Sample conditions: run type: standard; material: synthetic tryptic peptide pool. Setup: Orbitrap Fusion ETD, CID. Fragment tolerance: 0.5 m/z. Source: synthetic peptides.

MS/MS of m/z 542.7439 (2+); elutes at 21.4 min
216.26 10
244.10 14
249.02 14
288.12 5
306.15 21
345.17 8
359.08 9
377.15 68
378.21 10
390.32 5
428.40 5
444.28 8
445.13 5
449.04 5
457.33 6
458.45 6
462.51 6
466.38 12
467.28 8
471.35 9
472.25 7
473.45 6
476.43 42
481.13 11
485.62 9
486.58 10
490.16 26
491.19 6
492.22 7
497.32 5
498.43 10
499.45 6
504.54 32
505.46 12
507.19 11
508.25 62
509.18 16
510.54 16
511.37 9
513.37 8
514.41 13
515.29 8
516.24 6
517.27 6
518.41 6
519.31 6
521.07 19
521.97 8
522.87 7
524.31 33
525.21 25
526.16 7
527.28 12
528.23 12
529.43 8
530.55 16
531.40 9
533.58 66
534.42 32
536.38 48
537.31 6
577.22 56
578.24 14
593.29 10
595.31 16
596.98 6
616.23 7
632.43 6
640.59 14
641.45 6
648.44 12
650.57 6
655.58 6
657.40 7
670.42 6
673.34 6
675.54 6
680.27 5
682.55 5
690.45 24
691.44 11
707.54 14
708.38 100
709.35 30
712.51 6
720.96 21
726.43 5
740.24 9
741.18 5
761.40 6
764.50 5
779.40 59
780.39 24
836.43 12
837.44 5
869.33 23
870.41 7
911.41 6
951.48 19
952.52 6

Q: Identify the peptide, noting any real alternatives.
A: SKEYSIAGDD (prob. 99%)

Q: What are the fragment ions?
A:
| m/z | ion |
|---|---|
| 249.02 | y2 |
| 306.15 | y3 |
| 377.15 | y4 |
| 577.22 | y6 |
| 740.24 | y7 |
| 869.33 | y8 |
| 216.26 | b2 |
| 345.17 | b3 |
| 508.25 | b4 |
| 595.31 | b5 |
| 708.38 | b6 |
| 779.40 | b7 |
| 836.43 | b8 |
| 951.48 | b9 |
| 476.43 | b9++ |
| 288.12 | y3-H2O |
| 690.45 | b6-H2O |
| 761.40 | b7-H2O |
| 490.16 | y5 or b4-H2O |
| 533.58 | precursor-H2O++ |
| 378.21 | y4 iso1 |
| 509.18 | b4 iso1 |
| 691.44 | b6-H2O iso1 |
| 709.35 | b6 iso1 |
| 741.18 | y7 iso1 |
| 780.39 | b7 iso1 |
| 837.44 | b8 iso1 |
| 870.41 | y8 iso1 |
| 952.52 | b9 iso1 |

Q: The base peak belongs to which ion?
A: Identity of m/z 708.38: b6 - the first 6 residues (SKEYSI), charge 1+.

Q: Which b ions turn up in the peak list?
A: b2, b3, b4, b5, b6, b7, b8 and b9.